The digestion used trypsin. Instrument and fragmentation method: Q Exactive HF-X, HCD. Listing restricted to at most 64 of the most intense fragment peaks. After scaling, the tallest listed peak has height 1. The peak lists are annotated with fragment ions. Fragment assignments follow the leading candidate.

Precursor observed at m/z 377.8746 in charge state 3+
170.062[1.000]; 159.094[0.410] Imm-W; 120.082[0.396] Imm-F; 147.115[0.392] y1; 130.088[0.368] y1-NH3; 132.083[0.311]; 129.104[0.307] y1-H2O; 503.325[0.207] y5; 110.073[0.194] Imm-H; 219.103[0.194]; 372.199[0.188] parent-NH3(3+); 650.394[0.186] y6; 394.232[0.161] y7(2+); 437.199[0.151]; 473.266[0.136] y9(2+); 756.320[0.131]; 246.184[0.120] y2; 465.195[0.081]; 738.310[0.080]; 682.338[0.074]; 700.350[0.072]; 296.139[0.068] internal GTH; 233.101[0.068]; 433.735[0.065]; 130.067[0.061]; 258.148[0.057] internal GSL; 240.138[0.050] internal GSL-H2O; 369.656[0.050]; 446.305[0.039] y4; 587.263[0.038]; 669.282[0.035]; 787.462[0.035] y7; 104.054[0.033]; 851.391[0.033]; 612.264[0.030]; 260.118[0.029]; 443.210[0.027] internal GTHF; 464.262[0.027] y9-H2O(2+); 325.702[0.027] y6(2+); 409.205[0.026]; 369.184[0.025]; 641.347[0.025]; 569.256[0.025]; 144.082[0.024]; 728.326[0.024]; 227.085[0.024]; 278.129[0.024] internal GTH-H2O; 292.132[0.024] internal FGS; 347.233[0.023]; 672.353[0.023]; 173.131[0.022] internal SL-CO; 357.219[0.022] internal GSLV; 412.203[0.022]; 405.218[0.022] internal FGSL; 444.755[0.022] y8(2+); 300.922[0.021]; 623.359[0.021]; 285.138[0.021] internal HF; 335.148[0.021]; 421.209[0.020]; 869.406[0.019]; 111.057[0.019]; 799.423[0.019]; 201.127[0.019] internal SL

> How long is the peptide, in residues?
Its length is 10 residues.

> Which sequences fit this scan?
WGTHFGSLVK (very strong)

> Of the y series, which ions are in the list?
y1, y2, y4, y5, y6, y7, y8 and y9.

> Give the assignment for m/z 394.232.
m/z 394.232 is assigned as y7(2+), that is, the last 7 residues (HFGSLVK), charge 2+.